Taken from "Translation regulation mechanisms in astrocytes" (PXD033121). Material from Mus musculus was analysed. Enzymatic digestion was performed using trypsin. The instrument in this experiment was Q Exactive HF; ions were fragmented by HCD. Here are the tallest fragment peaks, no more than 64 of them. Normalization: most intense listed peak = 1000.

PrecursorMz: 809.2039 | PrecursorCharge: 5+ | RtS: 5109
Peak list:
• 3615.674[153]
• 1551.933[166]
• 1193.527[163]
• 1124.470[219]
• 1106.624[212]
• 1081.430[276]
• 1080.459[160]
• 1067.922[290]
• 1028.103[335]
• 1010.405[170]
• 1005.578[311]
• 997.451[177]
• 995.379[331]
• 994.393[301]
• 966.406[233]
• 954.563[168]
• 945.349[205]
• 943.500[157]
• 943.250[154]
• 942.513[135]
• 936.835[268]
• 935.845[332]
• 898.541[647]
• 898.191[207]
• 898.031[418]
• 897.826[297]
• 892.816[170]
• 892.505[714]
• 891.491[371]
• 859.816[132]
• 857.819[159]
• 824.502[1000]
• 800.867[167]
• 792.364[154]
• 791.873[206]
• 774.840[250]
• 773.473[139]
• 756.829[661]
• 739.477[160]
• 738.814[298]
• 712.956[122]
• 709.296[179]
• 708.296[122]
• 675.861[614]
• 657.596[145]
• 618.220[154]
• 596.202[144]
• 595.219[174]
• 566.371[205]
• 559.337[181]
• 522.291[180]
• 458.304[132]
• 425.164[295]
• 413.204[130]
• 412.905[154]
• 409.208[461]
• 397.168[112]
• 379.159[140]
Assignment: DC[+57.0215]GC[+57.0215]KPC[+57.0215]IC[+57.0215]TVPEVSSVFIFPPKPKDVLTITLTPK and a calcium ion in place of two protons (+37.947 Da), position not fixed by the fragments [40%]
Precursor neutral mass: 4040.983 Da
Peaks accounted for: 413.204 = int PEVS; 458.304 = y(4); 559.337 = y(5); 773.473 = y(7); 824.502 = y(15)++; 857.819 = b(14)++; 892.816 = b(15)-NH3++; 898.031 = y(16)++; 935.845 = b(16)-H2O++; 994.393 = b(17)++; 1028.103 = y(18)++; 1067.922 = b(18)++; 1124.470 = b(19)++